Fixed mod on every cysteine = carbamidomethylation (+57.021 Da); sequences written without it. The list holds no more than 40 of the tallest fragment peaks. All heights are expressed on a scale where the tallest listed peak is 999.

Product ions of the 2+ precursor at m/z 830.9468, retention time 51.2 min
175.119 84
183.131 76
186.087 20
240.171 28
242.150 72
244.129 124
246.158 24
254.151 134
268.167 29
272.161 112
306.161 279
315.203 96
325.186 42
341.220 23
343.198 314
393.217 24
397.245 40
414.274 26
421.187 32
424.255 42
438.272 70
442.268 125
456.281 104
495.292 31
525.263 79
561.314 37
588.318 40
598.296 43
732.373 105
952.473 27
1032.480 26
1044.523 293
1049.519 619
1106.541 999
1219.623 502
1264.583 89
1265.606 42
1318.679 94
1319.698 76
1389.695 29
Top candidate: VTAAVLGPGYGNPAFAR [0.99]
Chemical formula: C76H117N21O21 | Intensity explained: 72% | Cleavages seen: 10 of 16 | From protein: Bifunctional NAD(P)H-hydrate repair enzyme (nnrE, Q57DC3) | Stretches of unproven order: V1-A3, G9-Y10, G11-N12, P13-F15
Fragment assignments: 1106.541 [y11] | 1049.519 [y10] | 1219.623 [y12] | 343.198 [b4] | 254.151 [b3-H2O] | 442.268 [b5] | 244.129 [int(TAA)] | 272.161 [b3] | 732.373 [y7] | 315.203 [a4] | 175.119 [y1] | 525.263 [y10++] | 242.150 [int(AAV)] | 325.186 [b4-H2O] | 424.255 [b5-H2O] | 561.314 [y5] | 268.167 [int(LGP)] | 952.473 [y9] | 414.274 [a5] | 246.158 [y2] | 341.220 [int(AVLG)]

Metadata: Sample origin: Brucella abortus. Sample details: strain: 104-M; material: cells. The digest was prepared with trypsin. The data come from Q Exactive.